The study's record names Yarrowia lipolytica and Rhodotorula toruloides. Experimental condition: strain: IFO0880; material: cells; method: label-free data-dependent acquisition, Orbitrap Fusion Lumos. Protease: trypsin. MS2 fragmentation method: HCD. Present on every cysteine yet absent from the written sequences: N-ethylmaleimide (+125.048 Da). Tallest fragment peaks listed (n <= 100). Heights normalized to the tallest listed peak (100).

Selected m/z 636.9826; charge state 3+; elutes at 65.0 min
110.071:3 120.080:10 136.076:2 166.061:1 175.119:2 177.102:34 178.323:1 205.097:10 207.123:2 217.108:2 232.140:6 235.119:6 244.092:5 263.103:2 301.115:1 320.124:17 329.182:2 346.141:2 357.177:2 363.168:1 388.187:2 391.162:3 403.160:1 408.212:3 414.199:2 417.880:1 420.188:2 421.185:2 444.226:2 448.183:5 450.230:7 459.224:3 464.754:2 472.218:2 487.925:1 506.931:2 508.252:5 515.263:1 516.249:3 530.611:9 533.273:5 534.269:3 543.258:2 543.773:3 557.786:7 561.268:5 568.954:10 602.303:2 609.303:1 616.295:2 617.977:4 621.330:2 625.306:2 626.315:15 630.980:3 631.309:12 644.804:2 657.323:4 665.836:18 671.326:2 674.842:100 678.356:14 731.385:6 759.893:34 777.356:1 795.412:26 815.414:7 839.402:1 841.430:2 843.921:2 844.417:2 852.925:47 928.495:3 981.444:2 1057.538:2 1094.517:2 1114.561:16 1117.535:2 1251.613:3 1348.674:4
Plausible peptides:
#1 GFDAGLPHGELHGLFEGR	99%
Mods: none | Formula: C86H125N25O25 | Calculated monoisotopic mass: 1907.9278 Da | Precursor mass error: -1.0 ppm | Explained intensity: 90% | Backbone bonds with an ion: 16 of 17 | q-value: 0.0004 | Precursor neutral mass: 1907.926 Da
Peak annotations: imm H at 110.071, imm F at 120.080, y(1) at 175.119, a(2) at 177.102, b(2) at 205.097, int PH-CO at 207.123, y(2) at 232.140, int PH at 235.119, int DAG at 244.092, int FD at 263.103, b(3) at 320.124, int DAGL at 357.177, a(4) at 363.168, b(4) at 391.162, y(7)(2+) at 408.212, a(5) at 420.188, int PHGE at 421.185, b(5) at 448.183, y(8)(2+) at 464.754, y(4) at 508.252, y(15)(3+) at 530.611, a(6) at 533.273, int PHGEL at 534.269, b(6)-H2O at 543.258, y(10)(2+) at 557.786, b(6) at 561.268, y(16)(3+) at 568.954, b(12)(2+) at 616.295, y(17)(3+) at 617.977, y(5) at 621.330, y(11)(2+) at 626.315, precursor-H2O(3+) at 630.980, precursor-NH3(3+) at 631.309, b(13)(2+) at 644.804, y(12)-H2O(2+) at 665.836, int PHGELH at 671.326, y(12)(2+) at 674.842, y(6) at 678.356, y(13)(2+) at 731.385, y(14)(2+) at 759.893, y(15)(2+) at 795.412, y(7) at 815.414, b(16)(2+) at 839.402, y(16)-H2O(2+) at 843.921, y(16)-NH3(2+) at 844.417, y(16)(2+) at 852.925, y(8) at 928.495, b(10) at 981.444, y(9) at 1057.538, b(11) at 1094.517, y(10) at 1114.561, y(11) at 1251.613, y(12) at 1348.674